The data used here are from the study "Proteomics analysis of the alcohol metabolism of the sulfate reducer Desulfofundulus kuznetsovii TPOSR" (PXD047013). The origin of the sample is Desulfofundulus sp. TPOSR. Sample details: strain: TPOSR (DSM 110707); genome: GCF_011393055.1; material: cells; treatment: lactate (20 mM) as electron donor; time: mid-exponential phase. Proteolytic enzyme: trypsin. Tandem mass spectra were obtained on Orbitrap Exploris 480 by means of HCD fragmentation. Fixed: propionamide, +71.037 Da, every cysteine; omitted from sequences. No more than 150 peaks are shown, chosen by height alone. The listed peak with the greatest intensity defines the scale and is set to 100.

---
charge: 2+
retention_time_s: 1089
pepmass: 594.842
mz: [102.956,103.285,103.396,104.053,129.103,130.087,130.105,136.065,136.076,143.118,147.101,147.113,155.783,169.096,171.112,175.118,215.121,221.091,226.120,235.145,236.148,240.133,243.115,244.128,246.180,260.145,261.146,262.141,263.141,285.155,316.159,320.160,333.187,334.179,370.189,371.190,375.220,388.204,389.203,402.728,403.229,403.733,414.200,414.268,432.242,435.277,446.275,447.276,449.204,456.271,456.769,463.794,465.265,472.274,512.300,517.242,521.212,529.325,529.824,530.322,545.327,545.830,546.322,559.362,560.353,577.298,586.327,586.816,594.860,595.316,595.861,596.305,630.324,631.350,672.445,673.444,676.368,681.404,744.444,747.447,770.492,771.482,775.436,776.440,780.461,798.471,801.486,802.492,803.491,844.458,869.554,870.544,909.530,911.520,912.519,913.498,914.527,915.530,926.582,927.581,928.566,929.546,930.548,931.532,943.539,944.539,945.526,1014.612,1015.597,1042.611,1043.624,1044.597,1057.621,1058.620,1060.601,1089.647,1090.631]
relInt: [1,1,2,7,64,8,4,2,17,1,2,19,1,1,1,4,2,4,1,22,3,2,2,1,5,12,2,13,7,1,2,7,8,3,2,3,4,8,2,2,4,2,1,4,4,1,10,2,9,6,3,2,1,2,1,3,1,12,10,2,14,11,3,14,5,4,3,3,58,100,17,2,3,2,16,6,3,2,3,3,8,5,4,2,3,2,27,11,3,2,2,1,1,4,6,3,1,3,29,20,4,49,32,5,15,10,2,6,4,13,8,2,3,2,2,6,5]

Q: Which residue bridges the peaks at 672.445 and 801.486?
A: The distance between the peaks is 129.041, which fits the residue mass of glutamate (E), 129.043.

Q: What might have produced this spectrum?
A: {"MKQEIIIGTR": "probable, 90%"}

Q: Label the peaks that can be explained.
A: 175.118 -> y(1); 333.187 -> y(3); 446.275 -> y(4); 559.362 -> y(5); 672.445 -> y(6); 801.486 -> y(7); 929.546 -> y(8); 529.325 -> y(9)^2+; 260.145 -> b(2); 388.204 -> b(3); 517.242 -> b(4); 630.324 -> b(5); 316.159 -> y(3)-NH3; 912.519 -> y(8)-NH3; 456.271 -> y(8)-H2O^2+; 243.115 -> b(2)-NH3; 370.189 -> b(3)-H2O; 586.327 -> p-NH3^2+; 104.053 -> Imm-M; 261.146 -> b(2) 13C; 389.203 -> b(3) 13C; 447.276 -> y(4) 13C; 456.769 -> y(8)-H2O^2+ 13C; 529.824 -> y(9)^2+ 13C; 530.322 -> y(9)^2+ 13C2; 673.444 -> y(6) 13C; 802.492 -> y(7) 13C; 803.491 -> y(7) 13C2; 930.548 -> y(8) 13C
Probably co-isolated: VYGVTRVPAVK (2+), giving 147.113 -> y(1); 246.180 -> y(2); 263.141 -> b(2); 320.160 -> b(3); 770.492 -> y(7); 926.582 -> y(9); 943.539 -> b(9); 1042.611 -> b(10); 1089.647 -> y(10)